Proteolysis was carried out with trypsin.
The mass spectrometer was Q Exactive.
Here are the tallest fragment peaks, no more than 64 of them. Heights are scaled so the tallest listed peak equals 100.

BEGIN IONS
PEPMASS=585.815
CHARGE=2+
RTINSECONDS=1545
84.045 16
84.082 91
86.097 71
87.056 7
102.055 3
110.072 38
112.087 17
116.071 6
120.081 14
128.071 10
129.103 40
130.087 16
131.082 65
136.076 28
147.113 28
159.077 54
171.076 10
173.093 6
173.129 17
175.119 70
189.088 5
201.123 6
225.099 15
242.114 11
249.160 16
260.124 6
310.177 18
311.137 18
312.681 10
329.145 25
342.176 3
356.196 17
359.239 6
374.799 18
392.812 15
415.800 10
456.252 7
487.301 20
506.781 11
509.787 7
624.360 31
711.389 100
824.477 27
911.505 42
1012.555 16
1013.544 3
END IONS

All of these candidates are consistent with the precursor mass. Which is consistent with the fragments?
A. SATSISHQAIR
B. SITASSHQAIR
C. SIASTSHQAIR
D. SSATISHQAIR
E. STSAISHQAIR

A (SATSISHQAIR). Matched fragment ions of the b and y series: 14 for A, 8 for B, 8 for C, 8 for D and 9 for E.

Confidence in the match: 99%
Peak identities:
mz,ion
175.119,y1
359.239,y3
487.301,y4
624.360,y5
312.681,y5++
711.389,y6
356.196,y6++
824.477,y7
911.505,y8
456.252,y8++
1012.555,y9
506.781,y9++
159.077,b2
260.124,b3
242.114,b3-H2O
329.145,b4-H2O
131.082,a2
171.076,TS-H2O internal
173.093,AT internal
173.129,SI-CO internal
189.088,TS internal
201.123,SI internal
225.099,SH internal
84.045,immonium Q-NH3
86.097,immonium L/I
110.072,immonium H
112.087,immonium R-NH3